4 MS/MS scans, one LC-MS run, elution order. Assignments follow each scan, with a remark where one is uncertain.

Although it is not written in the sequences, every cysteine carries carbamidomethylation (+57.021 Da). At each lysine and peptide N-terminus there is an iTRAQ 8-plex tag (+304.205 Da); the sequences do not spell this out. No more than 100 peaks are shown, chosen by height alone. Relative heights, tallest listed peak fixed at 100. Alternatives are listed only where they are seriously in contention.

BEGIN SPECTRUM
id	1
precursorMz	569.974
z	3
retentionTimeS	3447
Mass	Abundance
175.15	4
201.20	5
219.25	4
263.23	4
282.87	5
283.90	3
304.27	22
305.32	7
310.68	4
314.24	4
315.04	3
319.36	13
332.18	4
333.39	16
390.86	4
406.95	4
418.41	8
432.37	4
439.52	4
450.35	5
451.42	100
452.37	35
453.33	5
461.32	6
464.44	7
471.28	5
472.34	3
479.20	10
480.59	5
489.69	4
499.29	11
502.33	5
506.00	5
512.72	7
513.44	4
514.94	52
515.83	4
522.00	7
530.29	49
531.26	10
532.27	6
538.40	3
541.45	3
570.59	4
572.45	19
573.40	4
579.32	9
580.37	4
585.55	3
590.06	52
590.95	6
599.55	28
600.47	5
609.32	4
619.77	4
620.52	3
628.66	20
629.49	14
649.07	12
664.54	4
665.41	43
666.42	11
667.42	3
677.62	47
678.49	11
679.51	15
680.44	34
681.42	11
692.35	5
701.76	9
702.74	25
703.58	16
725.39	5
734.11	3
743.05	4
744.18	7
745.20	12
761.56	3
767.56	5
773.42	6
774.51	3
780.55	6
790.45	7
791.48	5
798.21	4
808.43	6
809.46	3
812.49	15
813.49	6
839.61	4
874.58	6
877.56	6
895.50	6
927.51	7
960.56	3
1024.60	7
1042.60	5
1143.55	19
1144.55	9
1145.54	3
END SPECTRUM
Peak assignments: 390.86 = y4++; 451.42 = y1; 522.00 = y6++; 679.51 = y3; 780.55 = y4; 895.50 = y5; 1042.60 = y6
Call: M[Oxidation]N[Deamidated]VFDTDLK
Certainty: more likely than not
Alternative assignments: M[Oxidation]NVFDTDLK via the M+1 peak [less likely]
Measured neutral mass: 1706.900 Da

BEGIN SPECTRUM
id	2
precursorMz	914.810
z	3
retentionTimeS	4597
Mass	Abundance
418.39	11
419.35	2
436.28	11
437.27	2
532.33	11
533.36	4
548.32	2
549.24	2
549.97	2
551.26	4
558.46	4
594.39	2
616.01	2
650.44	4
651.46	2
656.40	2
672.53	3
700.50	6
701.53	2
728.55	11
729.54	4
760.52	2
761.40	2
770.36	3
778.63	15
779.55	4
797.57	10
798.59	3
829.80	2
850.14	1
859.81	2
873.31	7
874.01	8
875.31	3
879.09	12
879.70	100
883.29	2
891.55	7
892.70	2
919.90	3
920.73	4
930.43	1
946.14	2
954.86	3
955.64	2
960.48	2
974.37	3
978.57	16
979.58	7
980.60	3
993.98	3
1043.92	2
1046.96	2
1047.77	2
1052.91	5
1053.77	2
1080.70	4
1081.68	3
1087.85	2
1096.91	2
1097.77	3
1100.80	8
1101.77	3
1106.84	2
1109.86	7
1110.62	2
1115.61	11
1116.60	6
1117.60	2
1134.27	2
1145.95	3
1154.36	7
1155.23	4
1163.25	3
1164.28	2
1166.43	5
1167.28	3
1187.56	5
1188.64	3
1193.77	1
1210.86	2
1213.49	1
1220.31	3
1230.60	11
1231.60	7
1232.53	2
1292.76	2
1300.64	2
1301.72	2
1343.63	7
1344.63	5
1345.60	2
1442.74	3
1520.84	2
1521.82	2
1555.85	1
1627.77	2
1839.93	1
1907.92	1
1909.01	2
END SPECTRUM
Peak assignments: no ion series assigned
Call: none found
Measured neutral mass: 2741.408 Da

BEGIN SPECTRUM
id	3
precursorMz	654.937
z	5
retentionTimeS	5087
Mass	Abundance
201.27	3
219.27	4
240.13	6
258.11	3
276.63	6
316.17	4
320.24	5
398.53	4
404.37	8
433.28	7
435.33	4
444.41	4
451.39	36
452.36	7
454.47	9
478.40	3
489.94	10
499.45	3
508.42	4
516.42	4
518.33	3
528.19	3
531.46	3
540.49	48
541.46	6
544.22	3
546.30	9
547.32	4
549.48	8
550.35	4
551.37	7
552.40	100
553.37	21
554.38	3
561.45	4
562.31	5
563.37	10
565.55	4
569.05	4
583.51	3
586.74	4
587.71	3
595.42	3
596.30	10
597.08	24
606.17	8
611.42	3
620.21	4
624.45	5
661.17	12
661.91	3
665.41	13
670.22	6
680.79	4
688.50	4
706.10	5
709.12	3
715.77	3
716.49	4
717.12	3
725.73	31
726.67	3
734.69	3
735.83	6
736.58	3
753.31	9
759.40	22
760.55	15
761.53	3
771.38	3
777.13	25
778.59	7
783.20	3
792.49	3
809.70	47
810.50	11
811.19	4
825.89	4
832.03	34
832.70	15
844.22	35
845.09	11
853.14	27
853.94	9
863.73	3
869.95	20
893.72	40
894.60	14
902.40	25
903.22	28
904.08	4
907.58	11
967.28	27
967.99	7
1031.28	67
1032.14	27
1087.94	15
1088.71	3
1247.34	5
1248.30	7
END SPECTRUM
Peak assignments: 404.37 = b1; 451.39 = y1; 452.36 = y1 M+1; 552.40 = y2; 553.37 = y2 M+1; 606.17 = y8++; 665.41 = y3; 778.59 = y4; 809.70 = b10++; 844.22 = b11-H2O++; 853.14 = b11++; 893.72 = b12-H2O++; 902.40 = b12++; 907.58 = y5-H2O; 967.28 = b13++; 1031.28 = b14++; 1087.94 = b15++
Call: VMYM[Dioxidation]DEDHLFSVEQITAM[Oxidation]LLTK
Certainty: about even
Alternative assignments: VM[Dioxidation]YMDEDHLFSVEQITAM[Oxidation]LLTK [about even]
Measured neutral mass: 3269.649 Da

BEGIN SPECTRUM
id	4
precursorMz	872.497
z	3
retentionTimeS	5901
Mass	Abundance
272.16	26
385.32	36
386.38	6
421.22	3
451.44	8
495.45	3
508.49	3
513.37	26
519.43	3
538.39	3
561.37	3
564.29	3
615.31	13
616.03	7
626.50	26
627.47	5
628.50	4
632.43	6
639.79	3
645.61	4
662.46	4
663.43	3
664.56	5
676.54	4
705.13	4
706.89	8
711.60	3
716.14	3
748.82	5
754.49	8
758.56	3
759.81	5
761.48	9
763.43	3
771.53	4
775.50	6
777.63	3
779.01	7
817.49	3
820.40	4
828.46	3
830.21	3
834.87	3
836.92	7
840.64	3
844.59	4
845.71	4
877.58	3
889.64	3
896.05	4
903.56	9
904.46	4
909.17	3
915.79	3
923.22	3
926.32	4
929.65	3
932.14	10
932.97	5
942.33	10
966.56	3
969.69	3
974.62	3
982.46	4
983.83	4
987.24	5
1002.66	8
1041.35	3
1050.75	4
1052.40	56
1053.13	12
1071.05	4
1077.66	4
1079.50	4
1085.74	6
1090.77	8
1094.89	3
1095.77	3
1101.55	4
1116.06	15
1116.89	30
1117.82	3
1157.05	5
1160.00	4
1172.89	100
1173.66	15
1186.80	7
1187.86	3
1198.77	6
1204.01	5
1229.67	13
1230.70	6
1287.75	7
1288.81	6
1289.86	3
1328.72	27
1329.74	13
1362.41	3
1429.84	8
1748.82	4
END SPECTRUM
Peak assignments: 272.16 = y2; 385.32 = y3; 386.38 = y3 M+1; 513.37 = y4; 519.43 = b2; 615.31 = b8++ or b3-NH3; 626.50 = y5; 627.47 = y5 M+1; 632.43 = b3; 706.89 = b10-H2O++ or b10-NH3++; 754.49 = y6; 761.48 = b4; 889.64 = b5; 1002.66 = b6; 1052.40 = b15++; 1085.74 = y8; 1116.06 = b16++; 1172.89 = b17++; 1186.80 = y9; 1187.86 = y9 M+1; 1229.67 = b8; 1230.70 = b8 M+1; 1287.75 = y10; 1288.81 = y10 M+1; 1328.72 = b9; 1329.74 = b9 M+1; 1429.84 = b10
Call: DVIEQLNLVTTW[Dioxidation]LQLQIPR
Certainty: highly likely
Cleavages seen: 14 of 18 | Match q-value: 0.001 | Measured neutral mass: 2614.469 Da

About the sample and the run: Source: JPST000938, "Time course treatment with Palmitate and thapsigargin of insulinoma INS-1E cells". This one is from Rattus rattus. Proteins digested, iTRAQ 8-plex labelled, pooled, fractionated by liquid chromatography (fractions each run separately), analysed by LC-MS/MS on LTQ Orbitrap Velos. Conditions of this sample: material: INS-1E insulinoma cells; strain: INS-1E. Enzyme used for proteolysis: trypsin. For these measurements the instrument was LTQ Orbitrap Velos and fragmentation was done by CID. The fragment scans are low resolution (about ±0.5 m/z).